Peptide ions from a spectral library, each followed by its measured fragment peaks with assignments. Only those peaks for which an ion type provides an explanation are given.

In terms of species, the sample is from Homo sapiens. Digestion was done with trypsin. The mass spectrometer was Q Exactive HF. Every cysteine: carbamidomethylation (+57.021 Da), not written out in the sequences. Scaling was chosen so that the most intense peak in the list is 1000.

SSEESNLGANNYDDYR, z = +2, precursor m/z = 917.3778
147.076[42] "a2"
157.061[74] "b2-H2O"
175.071[63] "b2"
175.119[102] "y1"
199.071[50] "internal-SE-H2O"
202.082[50] "internal-SN"
217.082[51] "internal-SE"
241.081[44] "internal-EE-H2O"
259.092[91] "internal-EE"
286.103[147] "b3-H2O"
304.113[65] "b3"
328.114[60] "internal-SEE-H2O"
338.182[406] "y2"
346.124[74] "internal-SEE"
415.146[46] "b4-H2O"
433.157[72] "b4"
453.210[120] "y3"
502.175[33] "b5-H2O"
568.235[69] "y4"
616.220[34] "b6-H2O"
617.205[36] "b6-NH3"
634.231[31] "b6"
729.310[30] "b7-H2O"
731.298[86] "y5"
747.317[71] "b7"
845.339[98] "y6"
942.362[41] "y7-NH3"
959.384[228] "y7"
1030.421[203] "y8"
1070.416[84] "y9-NH3"
1087.444[1000] "y9"
1200.529[233] "y10"
1297.539[29] "y11-NH3"
1314.571[160] "y11"
1384.577[47] "y12-NH3"
1401.607[178] "y12"
1530.643[49] "y13"
Estimated probability: 0.99